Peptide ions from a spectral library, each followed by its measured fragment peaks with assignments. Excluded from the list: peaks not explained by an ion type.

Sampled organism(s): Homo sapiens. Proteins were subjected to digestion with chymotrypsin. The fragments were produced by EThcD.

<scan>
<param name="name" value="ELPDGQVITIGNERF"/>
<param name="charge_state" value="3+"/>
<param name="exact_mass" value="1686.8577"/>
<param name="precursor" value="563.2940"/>
<mz>306.169 322.188 418.718 435.212 472.241 524.788 529.263 549.255 557.290 565.274 606.277 622.296 657.322 719.361 723.374 735.380 756.390 770.411 869.474 933.494 970.521 1032.562 1048.580 1049.581 1083.606 1140.627 1160.620 1217.641 1218.645 1254.670 1332.671 1383.714 1539.814 1540.820 1542.813 1543.813 1558.823</mz>
<intensity>0.13 0.08 0.07 0.17 0.14 0.15 0.46 0.30 0.17 0.09 0.09 0.46 0.40 0.23 0.28 0.12 0.16 0.75 0.26 0.14 0.27 0.40 0.07 0.07 0.16 0.56 0.54 0.15 0.15 0.59 0.11 1.00 0.08 0.25 0.20 0.32 0.09</intensity>
<annotation>"z2" "y2" "y7(2+)" "z3" "c4" "y9(2+)" "c5" "z4" "prec-18(3+)" "y4" "z5" "y5" "c6" "z6" "y13(2+)" "y6" "c7" "c14(2+)" "c8" "z8" "c9" "z9" "y9" "y9 isotope" "c10" "c11" "z10" "z11" "z11+1" "c12" "z12" "c13" "c14" "y14-18" "z14" "z14+1" "y14"</annotation>
</scan>
How sure: 99%

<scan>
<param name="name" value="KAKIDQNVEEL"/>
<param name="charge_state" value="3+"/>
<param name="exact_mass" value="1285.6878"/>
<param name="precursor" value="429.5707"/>
<mz>132.102 217.166 243.134 261.145 457.776 458.346 513.784 522.297 573.373 578.305 586.819 587.281 701.432 715.339 815.475 846.385 914.543 1043.586 1071.546 1142.583</mz>
<intensity>0.29 0.20 0.19 0.12 0.26 0.23 0.33 0.70 0.38 1.00 0.92 0.22 0.66 0.20 0.38 0.30 0.59 0.22 0.32 0.14</intensity>
<annotation>"y1" "c2" "y2-18" "y2" "c8(2+)" "c4" "b9(2+)" "c9(2+)" "c5" "b10(2+)" "c10(2+)" "z5" "c6" "z6" "c7" "y7" "c8" "c9" "z9" "z10"</annotation>
</scan>
How sure: 99%